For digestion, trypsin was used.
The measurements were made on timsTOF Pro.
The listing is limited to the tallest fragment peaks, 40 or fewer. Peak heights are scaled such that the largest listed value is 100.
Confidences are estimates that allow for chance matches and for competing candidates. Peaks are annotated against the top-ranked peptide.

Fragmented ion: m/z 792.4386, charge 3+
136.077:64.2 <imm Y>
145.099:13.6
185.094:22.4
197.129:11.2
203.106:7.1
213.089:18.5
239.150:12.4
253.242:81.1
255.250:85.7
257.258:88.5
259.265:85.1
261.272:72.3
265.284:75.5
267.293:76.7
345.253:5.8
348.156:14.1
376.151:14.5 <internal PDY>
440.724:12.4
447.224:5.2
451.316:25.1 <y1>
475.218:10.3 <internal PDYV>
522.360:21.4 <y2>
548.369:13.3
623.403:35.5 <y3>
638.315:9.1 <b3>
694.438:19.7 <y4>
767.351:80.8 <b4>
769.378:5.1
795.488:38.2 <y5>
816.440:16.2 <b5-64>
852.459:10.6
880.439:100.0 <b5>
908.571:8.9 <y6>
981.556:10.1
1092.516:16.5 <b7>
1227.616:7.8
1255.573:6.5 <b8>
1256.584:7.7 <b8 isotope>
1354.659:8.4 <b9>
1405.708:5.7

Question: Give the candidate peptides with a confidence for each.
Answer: (tmtpro)-DAM(ox)ELPDYVLLTATAK(tmtpro)
Confidence: 0.99

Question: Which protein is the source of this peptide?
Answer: Liprin-beta-1 isoform X1 (Ppfibp1, A0A9J7H8G1), residues 870 to 885; number of other genes with the same peptide: 1.

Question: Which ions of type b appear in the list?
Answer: b3, b4, b5, b7, b8 and b9.

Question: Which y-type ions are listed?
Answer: y1, y2, y3, y4, y5 and y6.

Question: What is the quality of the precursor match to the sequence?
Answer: The calculated m/z comes out at 792.4390, for an error of -0.5 ppm.